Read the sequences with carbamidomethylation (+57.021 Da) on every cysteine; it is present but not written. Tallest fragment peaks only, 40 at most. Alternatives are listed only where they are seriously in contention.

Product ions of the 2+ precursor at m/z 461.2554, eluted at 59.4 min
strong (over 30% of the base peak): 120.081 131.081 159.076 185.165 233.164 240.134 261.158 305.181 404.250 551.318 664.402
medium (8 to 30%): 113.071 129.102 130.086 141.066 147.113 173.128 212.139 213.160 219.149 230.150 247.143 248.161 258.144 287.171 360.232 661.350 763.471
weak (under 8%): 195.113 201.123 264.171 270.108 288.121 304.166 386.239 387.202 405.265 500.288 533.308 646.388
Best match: FLASEINK
Confidence in the match: low
Assignments: [(120.081, "immonium F"), (233.164, "a2"), (261.158, "b2"), (147.113, "y1"), (129.102, "y1-H2O"), (661.350, "b6"), (130.086, "y1-NH3")]

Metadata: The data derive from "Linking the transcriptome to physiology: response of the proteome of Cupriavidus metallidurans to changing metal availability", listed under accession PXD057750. Origin (species): Cupriavidus metallidurans CH34. Recorded for this sample: medium: Tris-buffered mineral salt medium with sodium gluconate. Proteolysis: trypsin. Instrument and fragmentation method: Orbitrap Exploris 480, HCD.